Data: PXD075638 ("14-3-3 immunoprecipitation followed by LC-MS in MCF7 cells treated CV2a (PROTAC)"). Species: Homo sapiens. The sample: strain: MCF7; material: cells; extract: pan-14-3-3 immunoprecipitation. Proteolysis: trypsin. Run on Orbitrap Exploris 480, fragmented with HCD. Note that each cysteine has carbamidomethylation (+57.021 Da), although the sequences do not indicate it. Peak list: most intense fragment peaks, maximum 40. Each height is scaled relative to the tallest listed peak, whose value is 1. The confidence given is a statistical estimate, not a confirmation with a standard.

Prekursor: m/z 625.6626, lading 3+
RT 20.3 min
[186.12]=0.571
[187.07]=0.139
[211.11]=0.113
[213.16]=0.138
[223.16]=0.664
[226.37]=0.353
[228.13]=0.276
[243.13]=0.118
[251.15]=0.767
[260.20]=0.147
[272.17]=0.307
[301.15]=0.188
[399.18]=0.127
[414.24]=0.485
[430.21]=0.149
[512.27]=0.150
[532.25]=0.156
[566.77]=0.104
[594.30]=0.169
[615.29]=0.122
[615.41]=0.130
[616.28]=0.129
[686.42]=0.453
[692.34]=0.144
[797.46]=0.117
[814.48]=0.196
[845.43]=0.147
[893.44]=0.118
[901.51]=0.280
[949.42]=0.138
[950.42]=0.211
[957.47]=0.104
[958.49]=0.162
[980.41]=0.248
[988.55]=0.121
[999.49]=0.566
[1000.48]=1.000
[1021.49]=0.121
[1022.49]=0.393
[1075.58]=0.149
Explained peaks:
260.20 y2
686.42 y6
814.48 y7
901.51 y8
988.55 y9
1075.58 y10
845.43 y16(2+)
186.12 b2
797.46 y7-17
430.21 int(PGFQ)
615.29 int(PGFQGQ)
Plausible peptides:
- GKPGFQGQSSSQAQQVIK [0.90]
PTMs: none
Elemental formula: C80H131N25O27
Monoisotopic mass: 1873.9646 Da
Intensity explained: 24%
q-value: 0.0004
Source protein: Zinc finger and BTB domain-containing protein 21 (ZBTB21, Q9ULJ3)
Protein positions: 642-659
Taxon: Homo sapiens
Measured neutral mass: 1873.966 Da